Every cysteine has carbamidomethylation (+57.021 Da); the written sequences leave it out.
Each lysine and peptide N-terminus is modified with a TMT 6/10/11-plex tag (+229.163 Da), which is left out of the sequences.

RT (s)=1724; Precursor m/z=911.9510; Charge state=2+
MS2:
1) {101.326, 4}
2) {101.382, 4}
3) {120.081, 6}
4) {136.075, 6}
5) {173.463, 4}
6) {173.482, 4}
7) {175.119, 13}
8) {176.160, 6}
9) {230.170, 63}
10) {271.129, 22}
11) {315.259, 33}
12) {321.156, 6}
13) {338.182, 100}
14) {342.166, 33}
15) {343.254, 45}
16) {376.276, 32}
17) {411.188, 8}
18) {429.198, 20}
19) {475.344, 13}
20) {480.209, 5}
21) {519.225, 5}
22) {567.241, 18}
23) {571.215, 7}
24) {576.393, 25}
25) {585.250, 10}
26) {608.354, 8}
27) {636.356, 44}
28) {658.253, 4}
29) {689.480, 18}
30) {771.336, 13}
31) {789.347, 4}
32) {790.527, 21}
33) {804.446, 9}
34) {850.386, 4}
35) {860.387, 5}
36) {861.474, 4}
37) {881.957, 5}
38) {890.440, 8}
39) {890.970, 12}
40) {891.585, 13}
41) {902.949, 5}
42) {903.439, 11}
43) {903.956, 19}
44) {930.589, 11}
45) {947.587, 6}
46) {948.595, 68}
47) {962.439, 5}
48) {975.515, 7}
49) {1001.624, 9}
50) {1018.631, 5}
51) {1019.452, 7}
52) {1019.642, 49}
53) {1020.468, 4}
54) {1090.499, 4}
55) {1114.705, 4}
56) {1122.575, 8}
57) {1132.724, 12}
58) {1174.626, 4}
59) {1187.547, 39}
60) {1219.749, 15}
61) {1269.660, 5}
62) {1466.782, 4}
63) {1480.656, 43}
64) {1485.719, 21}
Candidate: no confident match

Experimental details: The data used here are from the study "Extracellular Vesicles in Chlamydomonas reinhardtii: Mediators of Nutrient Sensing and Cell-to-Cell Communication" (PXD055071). The sample is from Chlamydomonas reinhardtii. Sample details: material: extracellular vesicles from culture medium. enzyme=trypsin. MS2 spectra: HCD, acquired on Orbitrap Fusion.